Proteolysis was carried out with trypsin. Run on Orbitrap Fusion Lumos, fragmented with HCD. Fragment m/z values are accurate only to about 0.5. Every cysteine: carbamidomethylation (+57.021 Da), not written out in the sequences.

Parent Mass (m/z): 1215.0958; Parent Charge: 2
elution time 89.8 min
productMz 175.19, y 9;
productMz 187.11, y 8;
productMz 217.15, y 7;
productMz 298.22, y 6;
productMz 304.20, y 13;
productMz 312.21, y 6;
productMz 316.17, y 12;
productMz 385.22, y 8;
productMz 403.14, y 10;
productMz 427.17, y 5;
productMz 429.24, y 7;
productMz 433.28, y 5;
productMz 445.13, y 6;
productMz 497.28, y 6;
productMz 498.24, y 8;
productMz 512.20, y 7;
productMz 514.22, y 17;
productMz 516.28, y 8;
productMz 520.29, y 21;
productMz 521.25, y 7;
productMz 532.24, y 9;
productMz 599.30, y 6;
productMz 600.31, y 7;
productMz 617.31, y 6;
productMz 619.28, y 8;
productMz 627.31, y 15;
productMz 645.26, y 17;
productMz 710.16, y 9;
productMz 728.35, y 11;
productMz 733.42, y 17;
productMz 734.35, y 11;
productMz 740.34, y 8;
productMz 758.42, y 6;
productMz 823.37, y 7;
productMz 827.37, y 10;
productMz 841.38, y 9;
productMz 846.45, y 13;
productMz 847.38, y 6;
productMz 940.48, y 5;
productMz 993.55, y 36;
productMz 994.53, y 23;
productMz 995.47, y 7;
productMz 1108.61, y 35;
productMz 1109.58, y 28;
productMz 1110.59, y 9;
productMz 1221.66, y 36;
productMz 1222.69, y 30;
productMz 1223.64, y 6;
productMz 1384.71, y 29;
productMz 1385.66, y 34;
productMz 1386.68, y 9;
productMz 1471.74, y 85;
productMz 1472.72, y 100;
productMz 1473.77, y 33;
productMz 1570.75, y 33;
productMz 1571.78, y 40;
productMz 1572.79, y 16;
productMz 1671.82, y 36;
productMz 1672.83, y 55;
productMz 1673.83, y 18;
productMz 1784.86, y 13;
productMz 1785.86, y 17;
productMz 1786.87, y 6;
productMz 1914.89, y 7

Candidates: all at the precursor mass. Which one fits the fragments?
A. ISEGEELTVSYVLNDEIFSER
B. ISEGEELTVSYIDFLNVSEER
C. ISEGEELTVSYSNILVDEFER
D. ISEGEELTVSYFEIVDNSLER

Choice B (ISEGEELTVSYIDFLNVSEER). Ion matches (b and y): 11 for A, 18 for B, 11 for C and 12 for D.

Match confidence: 99%
Peak annotations:
y12+: 1471.74
y13+ isotope: 1571.78
y8+: 993.55
y10+: 1221.66
y14+: 1671.82
y9+: 1108.61
y13+: 1570.75
y10+ isotope: 1222.69
y11+: 1384.71
y9+ isotope: 1109.58
y8+ isotope: 994.53
y4+: 520.29
y15+ isotope: 1785.86
y6+: 733.42
b6+: 645.26
b6-H2O+: 627.31
y2+: 304.20
y7+: 846.45
y15+: 1784.86
b8-H2O+: 841.38
y1+: 175.19
b5-H2O+: 498.24
b7-H2O+: 740.34
b5+: 516.28
y5+: 619.28
y4+ isotope: 521.25
y7+ isotope: 847.38
a6+: 617.31
b7+: 758.42
b3-H2O+: 312.21
b9-H2O+: 940.48
y3+: 433.28